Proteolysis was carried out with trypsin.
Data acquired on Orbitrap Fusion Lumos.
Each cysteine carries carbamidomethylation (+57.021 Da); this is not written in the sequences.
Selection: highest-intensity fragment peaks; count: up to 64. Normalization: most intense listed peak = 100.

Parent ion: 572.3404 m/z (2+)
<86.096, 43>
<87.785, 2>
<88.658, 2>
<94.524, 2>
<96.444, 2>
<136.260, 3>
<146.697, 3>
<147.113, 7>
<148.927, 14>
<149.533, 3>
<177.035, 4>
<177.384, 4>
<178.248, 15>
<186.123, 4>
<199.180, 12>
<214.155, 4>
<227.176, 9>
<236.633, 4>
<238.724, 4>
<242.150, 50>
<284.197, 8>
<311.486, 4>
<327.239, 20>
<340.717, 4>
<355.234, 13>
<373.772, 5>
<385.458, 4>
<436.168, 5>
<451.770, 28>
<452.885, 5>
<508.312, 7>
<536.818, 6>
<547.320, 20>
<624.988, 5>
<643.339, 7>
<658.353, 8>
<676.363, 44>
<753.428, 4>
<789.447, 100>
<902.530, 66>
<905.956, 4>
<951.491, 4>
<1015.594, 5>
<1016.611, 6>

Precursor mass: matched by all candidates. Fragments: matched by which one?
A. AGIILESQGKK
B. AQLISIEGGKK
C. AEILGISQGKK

It's A: AGIILESQGKK. Ion matches (b and y): 10 for A, 2 for B and 3 for C.

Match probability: 99%
Labelled peaks: 789.447 [y7] | 902.530 [y8] | 242.150 [b3] | 676.363 [y6] | 86.096 [imm L/I] | 451.770 [y8++] | 327.239 [a4] | 547.320 [y5] | 355.234 [b4] | 199.180 [int(II-CO)] | 227.176 [int(II)] | 658.353 [y6-H2O] | 284.197 [int(GII)] | 508.312 [y9++] | 147.113 [y1] | 536.818 [y10++] | 214.155 [a3] | 186.123 [int(GK)]